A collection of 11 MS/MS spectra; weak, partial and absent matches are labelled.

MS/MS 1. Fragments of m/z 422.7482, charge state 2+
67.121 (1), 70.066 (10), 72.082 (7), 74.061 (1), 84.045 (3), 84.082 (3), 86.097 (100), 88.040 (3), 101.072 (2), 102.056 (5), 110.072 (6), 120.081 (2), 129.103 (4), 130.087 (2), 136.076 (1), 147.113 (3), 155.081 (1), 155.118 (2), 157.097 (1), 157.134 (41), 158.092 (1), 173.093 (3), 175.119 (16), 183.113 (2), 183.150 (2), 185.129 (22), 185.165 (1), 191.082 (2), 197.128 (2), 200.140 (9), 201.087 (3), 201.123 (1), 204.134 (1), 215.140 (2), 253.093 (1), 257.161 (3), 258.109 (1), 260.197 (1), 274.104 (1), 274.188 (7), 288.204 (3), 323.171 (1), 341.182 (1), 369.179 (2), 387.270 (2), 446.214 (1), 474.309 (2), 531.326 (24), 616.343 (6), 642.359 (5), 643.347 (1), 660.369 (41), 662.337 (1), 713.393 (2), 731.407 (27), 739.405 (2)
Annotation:
175.119: y1 +R
274.188: y2 +V
387.270: y3 +I
474.309: y4 +S
531.326: y5 +G
660.369: y6 +E
731.407: y7 +A
185.129: b2 +LA
158.092: y1-NH3
257.161: y2-NH3
642.359: y6-H2O
643.347: y6-NH3
713.393: y7-H2O
157.134: a2
173.093: int. AE-CO
183.113: int. SI-H2O
201.087: int. AE
201.123: int. SI
258.109: int. AEG
274.104: int. EGS
72.082: V immonium
84.045: E-H2O immonium
86.097: L/I immonium
102.056: E immonium
Best match: LAEGSIVR
Reliability: 0.99
Molecular formula: C36H65N11O12
Explained intensity: 79%
Precursor neutral mass: 843.482 Da

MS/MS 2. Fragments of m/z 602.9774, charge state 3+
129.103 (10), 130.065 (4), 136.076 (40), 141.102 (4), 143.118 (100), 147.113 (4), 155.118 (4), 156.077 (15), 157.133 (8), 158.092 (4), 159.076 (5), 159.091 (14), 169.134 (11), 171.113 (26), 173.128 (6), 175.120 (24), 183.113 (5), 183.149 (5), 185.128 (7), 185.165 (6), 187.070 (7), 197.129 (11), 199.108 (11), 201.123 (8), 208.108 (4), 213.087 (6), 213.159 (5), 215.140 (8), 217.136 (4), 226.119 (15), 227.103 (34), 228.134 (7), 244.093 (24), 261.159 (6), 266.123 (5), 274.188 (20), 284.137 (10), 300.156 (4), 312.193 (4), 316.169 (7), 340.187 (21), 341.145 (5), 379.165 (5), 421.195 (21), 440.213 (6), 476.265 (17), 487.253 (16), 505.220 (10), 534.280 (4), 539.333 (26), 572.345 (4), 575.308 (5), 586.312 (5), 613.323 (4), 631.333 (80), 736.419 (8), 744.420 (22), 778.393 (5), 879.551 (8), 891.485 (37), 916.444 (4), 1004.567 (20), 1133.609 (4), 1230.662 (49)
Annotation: none
Best match: no reliable match
Precursor neutral mass: 1805.910 Da

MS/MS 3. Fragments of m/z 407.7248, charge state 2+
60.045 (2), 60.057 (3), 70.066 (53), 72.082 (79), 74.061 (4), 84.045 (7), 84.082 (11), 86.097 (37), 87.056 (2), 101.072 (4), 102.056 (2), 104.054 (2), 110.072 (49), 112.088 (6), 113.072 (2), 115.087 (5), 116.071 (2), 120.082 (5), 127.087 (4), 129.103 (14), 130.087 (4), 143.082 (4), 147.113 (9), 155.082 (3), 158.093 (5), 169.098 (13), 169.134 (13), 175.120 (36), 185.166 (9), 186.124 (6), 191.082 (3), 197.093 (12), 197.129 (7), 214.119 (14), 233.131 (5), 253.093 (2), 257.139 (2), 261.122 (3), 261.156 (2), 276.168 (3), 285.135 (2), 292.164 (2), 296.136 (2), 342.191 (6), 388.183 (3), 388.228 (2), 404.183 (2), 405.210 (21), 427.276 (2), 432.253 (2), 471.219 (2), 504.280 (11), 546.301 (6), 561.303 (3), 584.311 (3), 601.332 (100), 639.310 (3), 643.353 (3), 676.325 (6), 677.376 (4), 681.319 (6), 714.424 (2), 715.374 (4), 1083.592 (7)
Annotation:
175.120: y1 +R
405.210: y3 +TE
504.280: y4 +V
601.332: y5 +P
715.374: y6 +N
214.119: b2 +VN
158.093: y1-NH3
388.183: y3-NH3
584.311: y5-NH3
292.164: y5-H2O^2
197.093: b2-NH3
186.124: a2
169.134: int. PV-CO
197.129: int. PV
70.066: P immonium
72.082: V immonium
74.061: T immonium
84.045: E-H2O immonium
87.056: N immonium
102.056: E immonium
112.088: R-NH3 immonium
Best match: VNPVTER
Reliability: 0.85
Molecular formula: C34H59N11O12
Explained intensity: 60%
Precursor neutral mass: 813.435 Da

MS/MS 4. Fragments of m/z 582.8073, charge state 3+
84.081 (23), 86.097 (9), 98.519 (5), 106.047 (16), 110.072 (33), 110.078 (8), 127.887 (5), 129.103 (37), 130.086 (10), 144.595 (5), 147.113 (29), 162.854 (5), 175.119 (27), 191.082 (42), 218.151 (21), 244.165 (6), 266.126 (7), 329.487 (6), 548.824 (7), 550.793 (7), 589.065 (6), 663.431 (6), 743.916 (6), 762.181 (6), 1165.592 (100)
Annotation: none
Best match: unknown
Precursor neutral mass: 1745.400 Da

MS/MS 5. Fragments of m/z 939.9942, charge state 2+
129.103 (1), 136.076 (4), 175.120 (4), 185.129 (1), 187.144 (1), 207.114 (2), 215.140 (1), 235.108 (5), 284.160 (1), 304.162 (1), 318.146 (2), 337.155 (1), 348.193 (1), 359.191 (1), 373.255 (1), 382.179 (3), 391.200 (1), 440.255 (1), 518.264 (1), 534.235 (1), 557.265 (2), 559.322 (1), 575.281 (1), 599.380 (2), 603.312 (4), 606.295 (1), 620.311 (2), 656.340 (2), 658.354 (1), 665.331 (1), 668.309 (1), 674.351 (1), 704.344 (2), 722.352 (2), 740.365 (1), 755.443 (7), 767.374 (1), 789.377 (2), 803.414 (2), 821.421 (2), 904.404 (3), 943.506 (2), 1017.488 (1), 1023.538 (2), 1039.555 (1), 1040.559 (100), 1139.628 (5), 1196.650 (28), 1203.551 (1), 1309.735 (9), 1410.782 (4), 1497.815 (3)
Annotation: none
Best match: not identified
Precursor neutral mass: 1877.974 Da

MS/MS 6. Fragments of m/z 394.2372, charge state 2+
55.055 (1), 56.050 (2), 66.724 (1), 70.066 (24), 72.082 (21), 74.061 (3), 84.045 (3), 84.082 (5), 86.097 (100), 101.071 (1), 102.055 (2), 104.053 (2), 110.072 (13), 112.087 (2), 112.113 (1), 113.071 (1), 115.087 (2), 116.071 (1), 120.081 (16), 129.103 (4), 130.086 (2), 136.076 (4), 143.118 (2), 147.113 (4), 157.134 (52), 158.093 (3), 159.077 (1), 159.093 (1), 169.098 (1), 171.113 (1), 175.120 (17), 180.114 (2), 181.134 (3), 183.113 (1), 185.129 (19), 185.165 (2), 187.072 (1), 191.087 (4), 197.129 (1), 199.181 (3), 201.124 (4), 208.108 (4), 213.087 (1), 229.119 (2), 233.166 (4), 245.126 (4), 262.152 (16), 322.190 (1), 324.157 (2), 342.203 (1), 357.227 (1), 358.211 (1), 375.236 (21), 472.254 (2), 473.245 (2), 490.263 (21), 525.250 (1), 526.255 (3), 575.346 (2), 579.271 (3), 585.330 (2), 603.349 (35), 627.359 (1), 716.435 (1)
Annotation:
175.120: y1 +R
262.152: y2 +S
375.236: y3 +L
490.263: y4 +D
603.349: y5 +L
716.435: y6 +L
185.129: b2 +AL
158.093: y1-NH3
245.126: y2-NH3
357.227: y3-H2O
358.211: y3-NH3
472.254: y4-H2O
157.134: a2
183.113: int. LS-H2O
201.124: int. LS
229.119: int. LD
342.203: int. LLD
86.097: L/I immonium
112.087: R-NH3 immonium
Best match: ALLDLSR
Reliability: 0.95
Molecular formula: C34H62N10O11
Explained intensity: 65%
Precursor neutral mass: 786.460 Da

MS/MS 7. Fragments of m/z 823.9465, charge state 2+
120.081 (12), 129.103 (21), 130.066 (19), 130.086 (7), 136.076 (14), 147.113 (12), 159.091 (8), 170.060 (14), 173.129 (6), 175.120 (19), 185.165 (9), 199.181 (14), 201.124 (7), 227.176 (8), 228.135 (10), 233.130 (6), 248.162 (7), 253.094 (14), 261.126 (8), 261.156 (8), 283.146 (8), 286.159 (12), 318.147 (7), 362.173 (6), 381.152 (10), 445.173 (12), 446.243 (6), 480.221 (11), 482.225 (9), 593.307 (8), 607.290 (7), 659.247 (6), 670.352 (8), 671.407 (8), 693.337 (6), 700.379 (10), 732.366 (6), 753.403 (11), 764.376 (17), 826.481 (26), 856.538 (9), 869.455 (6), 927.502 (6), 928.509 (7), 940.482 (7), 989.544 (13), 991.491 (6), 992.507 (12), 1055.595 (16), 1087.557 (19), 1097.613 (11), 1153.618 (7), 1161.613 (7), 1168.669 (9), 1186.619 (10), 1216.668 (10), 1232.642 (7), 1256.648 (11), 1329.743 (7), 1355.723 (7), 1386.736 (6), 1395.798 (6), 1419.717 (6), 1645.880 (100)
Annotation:
147.113: y1 +K
261.156: y2 +N
1087.557: b12
1186.619: b13 +V
1386.736: b15 +SL
129.103: y1-H2O
130.086: y1-NH3
136.076: Y immonium
Best match: SVPGAKAANGAYVSLNK
Reliability: 0.65
Precursor neutral mass: 1645.878 Da

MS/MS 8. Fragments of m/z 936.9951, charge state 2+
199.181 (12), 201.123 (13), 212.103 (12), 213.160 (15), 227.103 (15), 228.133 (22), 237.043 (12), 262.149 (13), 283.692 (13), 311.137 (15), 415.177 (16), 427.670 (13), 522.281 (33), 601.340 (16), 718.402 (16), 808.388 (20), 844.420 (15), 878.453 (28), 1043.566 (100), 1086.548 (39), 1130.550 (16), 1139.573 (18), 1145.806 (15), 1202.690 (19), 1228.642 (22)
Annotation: none
Best match: no confident match
Precursor neutral mass: 1871.976 Da

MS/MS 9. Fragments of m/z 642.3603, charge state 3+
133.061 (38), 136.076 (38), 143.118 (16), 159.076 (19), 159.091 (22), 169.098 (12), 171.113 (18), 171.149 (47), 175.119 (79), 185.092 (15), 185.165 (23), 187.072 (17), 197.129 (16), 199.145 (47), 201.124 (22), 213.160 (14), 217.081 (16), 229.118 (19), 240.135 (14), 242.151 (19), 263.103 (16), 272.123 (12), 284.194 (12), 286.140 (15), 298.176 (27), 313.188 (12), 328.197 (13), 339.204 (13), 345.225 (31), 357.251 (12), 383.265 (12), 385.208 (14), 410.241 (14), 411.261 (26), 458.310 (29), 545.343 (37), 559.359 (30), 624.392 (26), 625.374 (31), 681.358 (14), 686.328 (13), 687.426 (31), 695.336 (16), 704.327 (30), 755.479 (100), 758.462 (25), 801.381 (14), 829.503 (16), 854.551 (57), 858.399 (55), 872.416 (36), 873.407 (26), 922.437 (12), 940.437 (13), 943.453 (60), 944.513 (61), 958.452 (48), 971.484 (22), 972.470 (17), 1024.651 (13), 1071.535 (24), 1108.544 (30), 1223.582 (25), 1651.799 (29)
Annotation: none
Best match: unassigned
Precursor neutral mass: 1924.059 Da

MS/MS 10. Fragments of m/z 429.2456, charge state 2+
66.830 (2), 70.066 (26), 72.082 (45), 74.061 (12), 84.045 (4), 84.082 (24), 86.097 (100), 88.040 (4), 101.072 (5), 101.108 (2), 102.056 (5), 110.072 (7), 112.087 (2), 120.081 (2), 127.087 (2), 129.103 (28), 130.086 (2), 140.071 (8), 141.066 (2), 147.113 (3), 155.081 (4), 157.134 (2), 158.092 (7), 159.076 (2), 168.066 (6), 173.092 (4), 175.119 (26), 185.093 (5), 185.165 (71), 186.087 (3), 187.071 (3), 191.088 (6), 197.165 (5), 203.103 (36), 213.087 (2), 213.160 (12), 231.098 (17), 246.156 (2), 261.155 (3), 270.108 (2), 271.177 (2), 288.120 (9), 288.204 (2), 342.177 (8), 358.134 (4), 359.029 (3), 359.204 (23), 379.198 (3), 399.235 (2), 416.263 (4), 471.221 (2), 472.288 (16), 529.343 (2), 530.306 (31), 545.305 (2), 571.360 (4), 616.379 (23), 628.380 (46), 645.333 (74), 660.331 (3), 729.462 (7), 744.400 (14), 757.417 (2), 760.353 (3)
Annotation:
175.119: y1 +R
288.204: y2 +L
416.263: y3 +Q
530.306: y5 +GG
645.333: y6 +D
744.400: y7 +V
213.160: b2 +LV
158.092: y1-NH3
271.177: y2-NH3
399.235: y3-NH3
185.165: a2
186.087: int. GQ
358.134: int. DGGQ
72.082: V immonium
84.045: Q-NH3 immonium
86.097: L/I immonium
88.040: D immonium
101.072: Q immonium
112.087: R-NH3 immonium
Best match: LVDGGQLR
Reliability: 0.85
Molecular formula: C36H64N12O12
Explained intensity: 52%
Precursor neutral mass: 856.477 Da

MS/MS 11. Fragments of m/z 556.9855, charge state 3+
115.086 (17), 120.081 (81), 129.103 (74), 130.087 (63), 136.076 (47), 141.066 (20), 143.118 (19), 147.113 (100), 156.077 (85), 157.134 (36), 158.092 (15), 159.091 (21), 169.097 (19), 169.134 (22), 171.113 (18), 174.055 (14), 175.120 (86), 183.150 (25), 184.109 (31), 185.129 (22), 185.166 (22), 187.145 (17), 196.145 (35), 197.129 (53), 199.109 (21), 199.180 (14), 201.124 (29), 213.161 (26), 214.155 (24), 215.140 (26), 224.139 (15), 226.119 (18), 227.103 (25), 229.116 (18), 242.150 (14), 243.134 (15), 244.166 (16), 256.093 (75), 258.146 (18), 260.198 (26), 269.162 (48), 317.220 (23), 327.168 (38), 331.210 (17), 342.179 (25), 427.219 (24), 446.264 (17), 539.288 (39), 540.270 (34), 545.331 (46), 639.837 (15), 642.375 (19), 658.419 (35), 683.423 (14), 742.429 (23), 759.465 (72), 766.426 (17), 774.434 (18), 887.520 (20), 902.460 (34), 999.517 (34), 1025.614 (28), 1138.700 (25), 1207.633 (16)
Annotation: none
Best match: no confident match
Precursor neutral mass: 1667.935 Da

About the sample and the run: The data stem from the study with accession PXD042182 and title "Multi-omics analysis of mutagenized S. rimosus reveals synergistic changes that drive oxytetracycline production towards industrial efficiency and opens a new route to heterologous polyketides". organism=Streptomyces rimosus subsp. rimosus. Protease for the digest: trypsin. Measured on Q Exactive HF. Fragment peaks have been charge-reduced to 1+ wherever their charge could be determined.